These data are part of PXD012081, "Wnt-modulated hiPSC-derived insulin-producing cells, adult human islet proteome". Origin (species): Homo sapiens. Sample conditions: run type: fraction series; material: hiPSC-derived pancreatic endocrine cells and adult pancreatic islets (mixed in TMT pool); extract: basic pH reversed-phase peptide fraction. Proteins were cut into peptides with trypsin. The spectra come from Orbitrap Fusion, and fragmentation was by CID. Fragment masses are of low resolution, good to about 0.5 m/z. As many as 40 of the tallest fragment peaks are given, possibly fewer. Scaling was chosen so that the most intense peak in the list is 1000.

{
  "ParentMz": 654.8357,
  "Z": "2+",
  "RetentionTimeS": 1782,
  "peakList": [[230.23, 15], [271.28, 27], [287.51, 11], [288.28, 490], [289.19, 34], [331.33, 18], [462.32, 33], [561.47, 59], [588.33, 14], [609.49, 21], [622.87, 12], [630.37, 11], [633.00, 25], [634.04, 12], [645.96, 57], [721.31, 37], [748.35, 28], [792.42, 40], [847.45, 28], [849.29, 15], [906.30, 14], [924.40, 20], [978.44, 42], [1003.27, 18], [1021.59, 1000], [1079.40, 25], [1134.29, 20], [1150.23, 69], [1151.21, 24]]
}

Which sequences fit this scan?
[TMT6plex]-TMVC[Carbamidomethyl]AGGDIR
Probability: 99%

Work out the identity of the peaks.
288.28 is y2 | 748.35 is y7 | 847.45 is y8 | 978.44 is y9 | 462.32 is b2 | 561.47 is b3 | 721.31 is b4 | 792.42 is b5 | 1021.59 is b8 | 271.28 is y2-NH3 | 645.96 is precursor-H2O²⁺

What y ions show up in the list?
y2, y7, y8 and y9.

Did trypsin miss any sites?
Count: 0.

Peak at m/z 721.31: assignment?
The peak at m/z 721.31 belongs to b4, i.e. the first 4 residues (TMVC), charge 1+.

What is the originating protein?
Chymotrypsin-like elastase family member 3B (CELA3B, P08861), residues 201 to 210.